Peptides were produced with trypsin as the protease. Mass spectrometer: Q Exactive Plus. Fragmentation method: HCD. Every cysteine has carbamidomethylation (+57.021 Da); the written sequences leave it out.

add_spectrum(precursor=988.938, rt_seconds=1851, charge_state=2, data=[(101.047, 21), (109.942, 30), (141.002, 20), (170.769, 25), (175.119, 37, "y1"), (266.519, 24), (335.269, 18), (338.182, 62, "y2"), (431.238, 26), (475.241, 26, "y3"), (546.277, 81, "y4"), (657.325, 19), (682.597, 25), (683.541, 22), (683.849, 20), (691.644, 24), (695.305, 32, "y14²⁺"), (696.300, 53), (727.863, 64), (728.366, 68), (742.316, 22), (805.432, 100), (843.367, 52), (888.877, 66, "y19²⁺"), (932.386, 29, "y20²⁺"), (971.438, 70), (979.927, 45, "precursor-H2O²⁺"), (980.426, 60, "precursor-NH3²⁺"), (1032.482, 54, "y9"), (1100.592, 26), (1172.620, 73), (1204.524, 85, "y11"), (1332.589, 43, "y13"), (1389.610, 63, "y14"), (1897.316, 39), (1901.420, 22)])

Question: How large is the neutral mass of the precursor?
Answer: A neutral mass of 1975.861 Da follows from (m/z − 1.00728) × 2.

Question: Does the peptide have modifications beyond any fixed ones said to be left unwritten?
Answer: No, none to report.

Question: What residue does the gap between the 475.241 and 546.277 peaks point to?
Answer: gap=71.036; residue=alanine (A); residue mass=71.037

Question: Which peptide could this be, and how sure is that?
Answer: ISGGGSEGGAGDTNAAEAHYR, probability 99%

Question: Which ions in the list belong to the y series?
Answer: y1, y2, y3, y4, y9, y11, y13, y14, y19 and y20.

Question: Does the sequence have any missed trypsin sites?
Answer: No, none.